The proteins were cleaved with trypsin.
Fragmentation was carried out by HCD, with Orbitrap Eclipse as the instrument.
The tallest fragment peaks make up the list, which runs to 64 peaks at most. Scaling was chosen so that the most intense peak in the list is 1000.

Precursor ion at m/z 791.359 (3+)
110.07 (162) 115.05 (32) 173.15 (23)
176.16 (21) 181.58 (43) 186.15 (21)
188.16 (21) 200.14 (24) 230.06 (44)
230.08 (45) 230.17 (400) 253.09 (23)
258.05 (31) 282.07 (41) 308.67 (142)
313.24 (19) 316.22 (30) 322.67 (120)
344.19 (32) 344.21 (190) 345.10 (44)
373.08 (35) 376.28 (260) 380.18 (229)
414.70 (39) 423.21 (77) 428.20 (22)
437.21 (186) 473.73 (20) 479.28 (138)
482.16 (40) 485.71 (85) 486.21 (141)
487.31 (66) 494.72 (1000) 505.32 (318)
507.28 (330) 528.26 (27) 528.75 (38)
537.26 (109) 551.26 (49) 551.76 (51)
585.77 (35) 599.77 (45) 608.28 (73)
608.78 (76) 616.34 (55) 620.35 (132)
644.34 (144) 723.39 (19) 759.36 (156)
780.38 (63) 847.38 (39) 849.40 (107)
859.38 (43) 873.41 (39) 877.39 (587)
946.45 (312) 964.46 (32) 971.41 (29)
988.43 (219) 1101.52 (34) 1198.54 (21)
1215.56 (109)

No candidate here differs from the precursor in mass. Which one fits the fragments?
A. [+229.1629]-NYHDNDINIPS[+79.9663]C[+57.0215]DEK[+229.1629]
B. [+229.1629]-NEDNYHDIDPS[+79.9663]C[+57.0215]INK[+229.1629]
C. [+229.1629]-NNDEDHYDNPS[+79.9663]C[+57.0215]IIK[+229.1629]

[+229.1629]-NYHDNDINIPS[+79.9663]C[+57.0215]DEK[+229.1629] (A). b and y ions with a match: 18 for A, 2 for B and 2 for C.

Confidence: very strong, 99%
Annotation:
494.72 b6²⁺
230.17 cleaved tag
507.28 b2
505.32 y2
946.45 y6-H3PO4
376.28 y1
380.18 b4²⁺
988.43 b6
344.21 b1
437.21 b5²⁺
110.07 imm H
759.36 b4
644.34 b3
486.21 b6-NH3²⁺
479.28 a2
620.35 y3
322.67 b3²⁺
1215.56 b8
849.40 y5-H3PO4
485.71 b6-H2O²⁺
608.78 b8²⁺ 13C
608.28 b8²⁺
487.31 y2-H2O
780.38 y4
616.34 a3
551.76 b7²⁺ 13C
551.26 b7²⁺
599.77 b8-NH3²⁺
230.08 int DN
345.10 int DND
482.16 int HDND
873.41 b5
1101.52 b7
316.22 a1
971.41 b6-NH3
253.09 int HD
428.20 b5-H2O²⁺
1198.54 b8-NH3
473.73 y6-H3PO4²⁺